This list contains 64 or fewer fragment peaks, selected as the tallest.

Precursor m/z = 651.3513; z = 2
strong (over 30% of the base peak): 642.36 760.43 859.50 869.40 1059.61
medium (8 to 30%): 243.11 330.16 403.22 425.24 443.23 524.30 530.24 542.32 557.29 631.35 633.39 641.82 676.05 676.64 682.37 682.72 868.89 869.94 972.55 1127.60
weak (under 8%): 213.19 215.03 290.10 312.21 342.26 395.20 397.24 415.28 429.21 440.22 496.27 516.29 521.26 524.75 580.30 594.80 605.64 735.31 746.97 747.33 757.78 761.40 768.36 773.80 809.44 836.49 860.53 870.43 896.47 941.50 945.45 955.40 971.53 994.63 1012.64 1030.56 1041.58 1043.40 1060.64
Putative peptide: LESLVEDLIDR
Est. probability: 99%
Alternative assignments: none found
Intensity explained: 62%
Measured neutral mass: 1300.688 Da
Order not fixed by the main ion series: none
Peaks accounted for:
- 760.43: y6
- 642.36: prec-H2O++
- 859.50: y7
- 1059.61: y9
- 542.32: b5
- 631.35: y5
- 243.11: b2
- 972.55: y8
- 524.30: b5-H2O
- 530.24: y9++
- 403.22: y3
- 425.24: b4-H2O
- 443.23: b4
- 1127.60: b10
- 330.16: b3
- 594.80: y10++
- 516.29: y4
- 1012.64: b9
- 1060.64: y9 isotope
- 290.10: y2
- 761.40: y6 isotope
- 860.53: y7 isotope
- 312.21: b3-H2O
- 1041.58: y9-H2O
- 768.36: b7-H2O
- 994.63: b9-H2O
- 415.28: a4

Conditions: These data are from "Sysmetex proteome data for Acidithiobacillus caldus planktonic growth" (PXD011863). The sample is from Acidithiobacillus caldus. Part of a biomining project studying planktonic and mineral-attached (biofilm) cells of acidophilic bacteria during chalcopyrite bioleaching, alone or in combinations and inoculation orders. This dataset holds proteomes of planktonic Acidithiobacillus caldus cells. The sample: material: planktonic cells. The proteins underwent trypsin digestion. Acquired on LTQ Orbitrap Elite. Fragment masses are of low resolution, good to about 0.5 m/z.